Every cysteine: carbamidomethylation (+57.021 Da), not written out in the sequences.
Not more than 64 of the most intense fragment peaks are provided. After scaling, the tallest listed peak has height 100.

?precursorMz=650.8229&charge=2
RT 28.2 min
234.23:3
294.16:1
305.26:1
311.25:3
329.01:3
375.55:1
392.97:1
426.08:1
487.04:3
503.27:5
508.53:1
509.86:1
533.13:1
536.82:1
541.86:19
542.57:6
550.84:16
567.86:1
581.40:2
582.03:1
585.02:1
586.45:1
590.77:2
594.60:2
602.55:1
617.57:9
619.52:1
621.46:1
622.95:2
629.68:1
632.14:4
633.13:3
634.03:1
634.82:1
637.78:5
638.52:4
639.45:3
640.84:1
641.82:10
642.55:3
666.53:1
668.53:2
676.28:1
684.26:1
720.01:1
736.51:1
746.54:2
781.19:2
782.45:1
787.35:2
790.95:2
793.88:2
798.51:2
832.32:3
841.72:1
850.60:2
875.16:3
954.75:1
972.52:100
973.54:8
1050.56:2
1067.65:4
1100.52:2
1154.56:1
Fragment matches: 234.23 = y2 +SK, 503.27 = y5 +PTA, 617.57 = y6 +N, 972.52 = y9 +PEE, 487.04 = y9++, 1100.52 = y10 +Q, 550.84 = y10++, 594.60 = y11++ +S, 329.01 = b3 +LSQ, 1067.65 = b10, 541.86 = y10-H2O++, 311.25 = b3-H2O, 1050.56 = b10-NH3, 641.82 = precursor-H2O++, 973.54 = y9 iso1
Candidate: LSQPEENPTASK
P(correct): 99%
Next best: none
PTMs: none
Chemical formula: C54H89N15O22
Calculated mass: 1299.6307 Da
Precursor mass error: +0.5 ppm
Explained intensity: 68%
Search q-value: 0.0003
Protein match: Uncharacterized protein (Tb09.211.1150, Q38E40)
Protein positions: 145-156
Taxon: Trypanosoma brucei
Residues whose order the peaks leave open: P4-E6, P8-A10, S11-K12

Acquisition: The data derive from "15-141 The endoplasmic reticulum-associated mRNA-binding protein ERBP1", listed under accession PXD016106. The biological material was derived from Trypanosoma brucei. Protein cleavage by trypsin. MS instrument: LTQ Orbitrap | fragmentation: CID. MS2 resolution: low (0.5 m/z tolerance).